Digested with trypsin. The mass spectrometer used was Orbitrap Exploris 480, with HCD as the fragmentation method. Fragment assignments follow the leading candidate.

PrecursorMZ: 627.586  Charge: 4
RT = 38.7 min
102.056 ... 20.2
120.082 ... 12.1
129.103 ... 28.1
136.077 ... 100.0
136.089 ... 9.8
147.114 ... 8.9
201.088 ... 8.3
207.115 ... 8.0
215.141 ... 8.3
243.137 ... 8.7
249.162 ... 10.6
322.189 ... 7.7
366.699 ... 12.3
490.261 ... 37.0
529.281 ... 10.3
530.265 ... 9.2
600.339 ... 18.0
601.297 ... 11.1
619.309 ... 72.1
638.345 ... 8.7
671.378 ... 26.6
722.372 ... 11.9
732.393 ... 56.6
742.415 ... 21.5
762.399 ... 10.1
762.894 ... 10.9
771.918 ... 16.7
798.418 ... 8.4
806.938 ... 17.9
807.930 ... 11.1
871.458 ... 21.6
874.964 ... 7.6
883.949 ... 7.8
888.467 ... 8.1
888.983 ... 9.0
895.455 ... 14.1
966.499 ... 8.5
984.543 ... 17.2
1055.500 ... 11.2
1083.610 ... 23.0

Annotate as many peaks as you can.
147.11 = y1+; 490.26 = y4+; 619.31 = y5+; 732.39 = y6+; 366.70 = y6++; 895.46 = y7+; 966.50 = y8+; 762.40 = y13++; 722.37 = y20+++; 600.34 = b6+; 671.38 = b7+; 742.42 = b8+; 871.46 = b9+; 984.54 = b10+; 1083.61 = b11+; 806.94 = b16++; 888.47 = b17++; 129.10 = y1-H2O+; 601.30 = y5-H2O+; 762.89 = b15-NH3++; 798.42 = b16-NH3++; 201.09 = internal AE; 215.14 = internal TL; 243.14 = internal EI; 102.06 = imm(E); 136.08 = imm(Y)

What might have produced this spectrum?
KTLDAAAAEIVKNSEAYLESQQK
Estimated confidence: 99%

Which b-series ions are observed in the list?
b6, b7, b8, b9, b10, b11, b16 and b17.